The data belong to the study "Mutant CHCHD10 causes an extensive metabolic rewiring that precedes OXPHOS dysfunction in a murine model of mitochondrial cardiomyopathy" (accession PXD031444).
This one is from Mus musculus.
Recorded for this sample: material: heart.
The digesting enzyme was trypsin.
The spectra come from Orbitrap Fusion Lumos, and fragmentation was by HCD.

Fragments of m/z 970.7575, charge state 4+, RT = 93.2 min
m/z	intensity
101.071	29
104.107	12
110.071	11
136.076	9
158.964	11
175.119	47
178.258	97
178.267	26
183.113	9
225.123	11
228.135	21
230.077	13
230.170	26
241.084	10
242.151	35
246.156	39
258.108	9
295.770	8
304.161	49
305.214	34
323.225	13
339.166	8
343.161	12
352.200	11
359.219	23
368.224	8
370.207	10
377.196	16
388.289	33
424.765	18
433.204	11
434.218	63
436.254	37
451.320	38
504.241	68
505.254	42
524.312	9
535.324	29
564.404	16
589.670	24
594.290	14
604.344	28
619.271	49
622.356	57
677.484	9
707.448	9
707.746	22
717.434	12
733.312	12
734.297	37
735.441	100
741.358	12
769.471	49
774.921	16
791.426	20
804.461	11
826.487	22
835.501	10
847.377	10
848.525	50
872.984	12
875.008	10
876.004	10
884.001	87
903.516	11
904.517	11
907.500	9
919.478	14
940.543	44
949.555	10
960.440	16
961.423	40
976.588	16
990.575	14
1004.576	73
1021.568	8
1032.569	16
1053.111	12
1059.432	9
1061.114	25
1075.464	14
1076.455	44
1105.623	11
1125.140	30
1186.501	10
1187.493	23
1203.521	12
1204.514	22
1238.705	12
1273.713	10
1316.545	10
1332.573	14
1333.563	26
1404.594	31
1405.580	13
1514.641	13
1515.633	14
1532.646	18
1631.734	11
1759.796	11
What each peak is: 101.071 is imm(Q); 175.119 is y1; 228.135 is int QV; 230.077 is int ND; 242.151 is int LQ; 258.108 is int QE; 304.161 is y2; 305.214 is cleaved tag; 343.161 is int NDL; 370.207 is int QLQ; 433.204 is y3; 436.254 is b1; 504.241 is y4; 535.324 is b2; 604.344 is b3-H2O; 619.271 is y5; 622.356 is b3; 707.448 is a4; 717.434 is b4-H2O; 734.297 is y6; 735.441 is b4; 769.471 is b8²⁺; 791.426 is int EK(+304.21)ND; 826.487 is b9²⁺; 847.377 is y7; 848.525 is b5; 875.008 is b10-H2O²⁺; 884.001 is b10²⁺; 940.543 is b11²⁺; 961.423 is y8; 976.588 is b6; 1004.576 is b12²⁺; 1059.432 is y9-NH3; 1061.114 is b13²⁺; 1076.455 is y9; 1105.623 is b7; 1125.140 is b14²⁺; 1186.501 is y10-H2O; 1187.493 is y10-NH3; 1204.514 is y10; 1238.705 is b16²⁺; 1316.545 is y11-NH3; 1333.563 is y11; 1404.594 is y12; 1514.641 is y13-H2O; 1515.633 is y13-NH3; 1532.646 is y13; 1631.734 is y14; 1759.796 is y15
Candidate: (+304.21)-MVSLLQEK(+304.21)NDLQLQVQAEQDNLN(+0.98)DAEER (fairly high, 95%)
PTMs: a TMTpro tag on the N-terminus, a TMTpro tag on K8 and deamidation on N23 | Theoretical neutral mass: 3878.9817 Da | Matched intensity: 61% | Bond coverage: 27 of 27 | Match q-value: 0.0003 | Precursor neutral mass: 3879.001 Da | Order not fixed by the main ion series: none